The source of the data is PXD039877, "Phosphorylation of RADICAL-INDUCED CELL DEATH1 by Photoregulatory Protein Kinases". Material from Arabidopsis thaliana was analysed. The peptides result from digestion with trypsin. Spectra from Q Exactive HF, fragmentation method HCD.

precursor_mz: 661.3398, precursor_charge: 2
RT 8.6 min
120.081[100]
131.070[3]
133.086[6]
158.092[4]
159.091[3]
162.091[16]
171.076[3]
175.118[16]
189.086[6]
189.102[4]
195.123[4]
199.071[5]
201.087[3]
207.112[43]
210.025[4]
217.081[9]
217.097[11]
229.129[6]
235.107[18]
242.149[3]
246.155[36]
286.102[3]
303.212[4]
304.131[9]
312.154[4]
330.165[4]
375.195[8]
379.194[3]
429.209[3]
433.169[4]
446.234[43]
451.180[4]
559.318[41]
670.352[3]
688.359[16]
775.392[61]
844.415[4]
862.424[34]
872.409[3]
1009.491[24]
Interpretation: VGRFSSEIAEAR
Confidence in the match: probable, 90%
Other contenders: none
Modified residues: none; Intensity explained: 88%; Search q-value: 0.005; Cleavage: one end was not made by the enzyme; Residues the ladder does not order: V1-R3
Ions assigned: Imm-F (120.08), y1-NH3+ (158.09), y1+ (175.12), internal-SE-CO (189.09), internal-SE-H2O (199.07), internal-AE (201.09), internal-FS-CO (207.11), internal-SE (217.08), internal-FS-H2O (217.10), y2-NH3+ (229.13), internal-FS (235.11), y2+ (246.16), internal-SEI-H2O (312.15), internal-SEI (330.17), y3+ (375.20), y7-H2O++ (379.19), y4-NH3+ (429.21), y4+ (446.23), internal-FSSE (451.18), y5+ (559.32), y6-H2O+ (670.35), y6+ (688.36), y7+ (775.39), y8-H2O+ (844.42), y8+ (862.42), y9+ (1009.49)